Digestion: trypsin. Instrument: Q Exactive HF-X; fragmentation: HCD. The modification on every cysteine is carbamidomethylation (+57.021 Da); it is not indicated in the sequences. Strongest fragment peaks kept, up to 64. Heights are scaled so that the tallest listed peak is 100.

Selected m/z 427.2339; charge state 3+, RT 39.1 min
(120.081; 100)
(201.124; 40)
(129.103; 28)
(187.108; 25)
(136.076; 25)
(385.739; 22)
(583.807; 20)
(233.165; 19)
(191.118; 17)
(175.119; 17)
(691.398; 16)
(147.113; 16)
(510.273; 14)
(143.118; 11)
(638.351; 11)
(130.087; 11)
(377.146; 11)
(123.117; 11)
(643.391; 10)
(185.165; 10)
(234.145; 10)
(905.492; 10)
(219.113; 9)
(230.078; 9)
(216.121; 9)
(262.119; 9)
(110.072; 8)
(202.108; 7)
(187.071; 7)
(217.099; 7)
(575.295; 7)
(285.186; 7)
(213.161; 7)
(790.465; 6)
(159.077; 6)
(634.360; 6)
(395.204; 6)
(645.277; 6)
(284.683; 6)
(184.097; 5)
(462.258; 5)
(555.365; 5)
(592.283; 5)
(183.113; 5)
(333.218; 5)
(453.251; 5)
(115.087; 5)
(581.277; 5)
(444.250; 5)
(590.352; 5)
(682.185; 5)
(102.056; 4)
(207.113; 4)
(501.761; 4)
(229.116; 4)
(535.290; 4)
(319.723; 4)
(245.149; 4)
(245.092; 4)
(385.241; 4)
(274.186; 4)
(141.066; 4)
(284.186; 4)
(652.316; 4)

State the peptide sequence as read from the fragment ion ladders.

Taking the precursor at m/z 427.2339 with its charge of 3+, we get a neutral mass of 1278.680 Da.

y-ion series, C-terminus onward, starting at 19.018 (water plus a proton):
y1 147.113: +128.095 = K
y2 234.145: +87.032 = S
y3 333.218: +99.073 = V
y4 462.258: +129.040 = E
y5 590.352: +128.094 = K
y6 691.398: +101.046 = T
y7 790.465: +99.067 = V
y8 905.492: +115.027 = D
Subtract the last y ion from the whole peptide (MH+): 374.20 = an unassigned stretch

These steps get as far as (374.20 Da)DVTKEVSK, leaving the gaps open.

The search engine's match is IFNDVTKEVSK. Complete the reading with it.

IFN weighs 374.195, for the gap of 374.20.
Whole peptide: calculated 1278.682 Da, measured 1278.680.

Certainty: near certain, 99%
Interpreted peaks:
102.06,immonium E
120.08,immonium F
129.10,y1-H2O
130.09,y1-NH3
147.11,y1
233.17,a2
234.15,y2
333.22,y3
377.15,internal FND
444.25,y4-H2O
453.25,y8²⁺
462.26,y4
501.76,y9-NH3²⁺
510.27,y9²⁺
575.30,y10-NH3²⁺
583.81,y10²⁺
590.35,y5
691.40,y6
790.47,y7
905.49,y8